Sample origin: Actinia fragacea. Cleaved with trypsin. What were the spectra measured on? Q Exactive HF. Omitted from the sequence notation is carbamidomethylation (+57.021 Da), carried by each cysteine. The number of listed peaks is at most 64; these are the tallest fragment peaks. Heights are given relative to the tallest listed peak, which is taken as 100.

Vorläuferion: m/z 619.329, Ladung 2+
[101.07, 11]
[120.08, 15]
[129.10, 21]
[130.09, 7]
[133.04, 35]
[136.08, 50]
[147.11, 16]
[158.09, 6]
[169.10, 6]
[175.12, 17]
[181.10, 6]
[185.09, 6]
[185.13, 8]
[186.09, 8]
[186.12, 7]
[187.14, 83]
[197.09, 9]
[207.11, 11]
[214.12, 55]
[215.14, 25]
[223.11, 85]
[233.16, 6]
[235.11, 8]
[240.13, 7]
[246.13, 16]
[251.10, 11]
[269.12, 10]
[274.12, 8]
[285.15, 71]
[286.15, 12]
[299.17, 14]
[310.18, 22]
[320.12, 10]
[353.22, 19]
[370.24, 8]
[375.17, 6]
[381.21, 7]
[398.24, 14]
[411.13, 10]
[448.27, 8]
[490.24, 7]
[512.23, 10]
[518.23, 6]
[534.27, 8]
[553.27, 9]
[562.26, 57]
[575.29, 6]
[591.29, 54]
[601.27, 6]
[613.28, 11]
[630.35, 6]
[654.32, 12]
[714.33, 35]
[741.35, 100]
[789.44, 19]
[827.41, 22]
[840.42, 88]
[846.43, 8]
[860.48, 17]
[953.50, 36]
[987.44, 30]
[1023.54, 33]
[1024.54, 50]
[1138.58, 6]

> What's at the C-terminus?
Residue: arginine (R).

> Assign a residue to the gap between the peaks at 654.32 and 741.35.
The step is 87.03; serine (S) has residue mass 87.03 and matches it.

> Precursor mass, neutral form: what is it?
Result 1236.643 Da; calc: (m/z − 1.00728) × 2.

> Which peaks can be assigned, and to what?
175.12 → y1 +R
553.27 → y4 +YQS
654.32 → y5 +T
741.35 → y6 +S
840.42 → y7 +V
953.50 → y8 +L
1024.54 → y9 +A
1138.58 → y10 +N
214.12 → b2 +VN
285.15 → b3 +A
398.24 → b4 +L
158.09 → y1-17
197.09 → b2-17
381.21 → b4-17
186.12 → a2
370.24 → a4
299.17 → NAL internal
101.07 → imm Q
136.08 → imm Y

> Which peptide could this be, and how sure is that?
VNALVSTYQSR (prob. 99%)
Probable second peptide in the scan: SYCLTTSDYK (2+, m/z 619.27): y1 147.11, b2 251.10, y2 310.18, b3 411.13, y4 512.23, y5 613.28, y6 714.33, y7 827.41, y8 987.44